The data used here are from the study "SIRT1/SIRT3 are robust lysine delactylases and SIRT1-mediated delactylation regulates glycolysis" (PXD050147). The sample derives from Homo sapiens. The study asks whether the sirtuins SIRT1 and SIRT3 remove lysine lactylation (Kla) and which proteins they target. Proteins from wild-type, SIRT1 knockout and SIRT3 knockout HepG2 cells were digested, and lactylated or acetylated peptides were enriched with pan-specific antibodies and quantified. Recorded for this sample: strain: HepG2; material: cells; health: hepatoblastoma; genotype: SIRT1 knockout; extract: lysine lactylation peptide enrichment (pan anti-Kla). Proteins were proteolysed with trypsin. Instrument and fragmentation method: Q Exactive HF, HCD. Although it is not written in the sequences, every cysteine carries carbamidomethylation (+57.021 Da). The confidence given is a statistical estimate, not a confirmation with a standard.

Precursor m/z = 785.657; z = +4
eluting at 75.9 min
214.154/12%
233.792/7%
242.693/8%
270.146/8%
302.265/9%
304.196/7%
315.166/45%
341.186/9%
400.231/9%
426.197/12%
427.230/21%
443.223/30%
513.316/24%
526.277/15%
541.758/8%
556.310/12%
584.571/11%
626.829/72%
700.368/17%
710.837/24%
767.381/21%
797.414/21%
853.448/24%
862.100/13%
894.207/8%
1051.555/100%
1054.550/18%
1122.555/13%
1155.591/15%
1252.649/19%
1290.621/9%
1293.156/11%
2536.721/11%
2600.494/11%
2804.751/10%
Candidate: NK(lac)QLPTAAPDKTEVTGDHIPTPQDLPQR
Chance of being right: 40%
Annotation: 270.146 b4-NH3^2, 315.166 b2, 400.231 y3, 426.197 b3-NH3, 427.230 y7^2, 443.223 b3, 513.316 y4, 526.277 y9^2, 556.310 b4, 853.448 y7, 862.100 y24^3, 1051.555 y9, 1122.555 y20^2